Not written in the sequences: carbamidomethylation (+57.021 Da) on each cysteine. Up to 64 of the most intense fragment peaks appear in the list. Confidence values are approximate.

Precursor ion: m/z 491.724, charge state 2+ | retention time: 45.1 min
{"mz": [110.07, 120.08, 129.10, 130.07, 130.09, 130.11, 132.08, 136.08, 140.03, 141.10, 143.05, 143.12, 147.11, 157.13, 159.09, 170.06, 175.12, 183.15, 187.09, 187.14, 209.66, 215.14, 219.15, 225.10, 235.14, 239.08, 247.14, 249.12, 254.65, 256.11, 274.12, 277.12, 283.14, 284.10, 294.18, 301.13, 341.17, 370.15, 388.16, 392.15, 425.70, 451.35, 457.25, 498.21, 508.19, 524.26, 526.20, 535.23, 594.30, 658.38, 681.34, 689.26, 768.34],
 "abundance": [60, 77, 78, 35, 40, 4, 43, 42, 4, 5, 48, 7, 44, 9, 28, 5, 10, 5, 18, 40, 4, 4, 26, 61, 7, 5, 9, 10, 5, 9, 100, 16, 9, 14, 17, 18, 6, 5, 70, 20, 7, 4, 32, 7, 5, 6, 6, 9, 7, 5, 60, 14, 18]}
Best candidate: DWSHYFK, 99%
Modified residues: none; Chemical formula: C48H59N11O12; Calculated mass: 981.4345 Da; Intensity explained: 67%; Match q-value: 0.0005; Protein match: Keratin, type I cytoskeletal 18 (KRT18, P05783); Taxon: Homo sapiens; Order not shown by the fragments: D1-W2
Labelled peaks:
110.07,H immonium
120.08,F immonium
129.10,y1-H2O
130.09,y1-NH3
130.11,y1-H2O 13C
136.08,Y immonium
147.11,y1
159.09,W immonium
225.10,int(SH)
274.12,a2
284.10,b2-H2O
294.18,y2
301.13,int(HY)
341.17,y5++
370.15,int(SHY-H2O)
388.16,int(SHY)
425.70,y6-NH3++
457.25,y3
498.21,a4
508.19,b4-H2O
526.20,b4
535.23,int(SHYF)
594.30,y4
681.34,y5

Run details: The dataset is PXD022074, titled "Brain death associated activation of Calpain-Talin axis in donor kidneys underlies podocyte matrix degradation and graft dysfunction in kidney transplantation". Sample from Homo sapiens. The sample: run type: fraction series; material: kidney cortex biopsy, pooled; fraction: gel slice 15. Digestion of the proteins employed trypsin. Note that the instrument was Q Exactive HF.